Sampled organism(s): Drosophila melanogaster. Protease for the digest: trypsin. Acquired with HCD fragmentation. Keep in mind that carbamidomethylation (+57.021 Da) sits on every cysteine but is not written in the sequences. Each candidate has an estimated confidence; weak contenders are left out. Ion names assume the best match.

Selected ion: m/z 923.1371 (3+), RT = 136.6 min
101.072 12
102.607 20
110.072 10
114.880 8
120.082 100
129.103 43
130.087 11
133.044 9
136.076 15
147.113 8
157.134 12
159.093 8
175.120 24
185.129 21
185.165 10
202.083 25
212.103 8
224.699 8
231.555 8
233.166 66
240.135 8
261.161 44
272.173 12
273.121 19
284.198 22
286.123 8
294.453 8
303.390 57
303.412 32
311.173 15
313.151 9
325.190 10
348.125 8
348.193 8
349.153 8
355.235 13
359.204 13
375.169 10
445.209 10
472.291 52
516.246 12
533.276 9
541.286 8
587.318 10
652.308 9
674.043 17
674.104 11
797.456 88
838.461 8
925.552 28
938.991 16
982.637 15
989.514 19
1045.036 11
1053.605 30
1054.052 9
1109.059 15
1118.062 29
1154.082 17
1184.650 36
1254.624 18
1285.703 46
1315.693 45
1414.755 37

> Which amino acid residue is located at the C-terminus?
Arginine (R).

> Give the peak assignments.
Q immonium	101.07
F immonium	120.08
y1	175.12
int(SN)	202.08
a2	233.17
b2	261.16
y2	272.17
int(SNA)	273.12
b3	348.19
int(FSN)	349.15
y3	359.20
b4-NH3	445.21
y4	472.29
b5-NH3	516.25
b5	533.28
y5	587.32
y7	797.46
y8	925.55
y16 2+	938.99
y17 2+	989.51
y18-NH3 2+	1045.04
y9	1053.61
y19-H2O 2+	1109.06
y19 2+	1118.06
y10	1184.65
y11	1315.69
y12	1414.76

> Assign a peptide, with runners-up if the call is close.
LFSNAEQTSDFIVMMQKPIDLSPR
Conf.: almost certain, 99%
Competing matches: none close

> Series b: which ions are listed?
b2, b3 and b5.

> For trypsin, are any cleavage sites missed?
Missed sites: 0.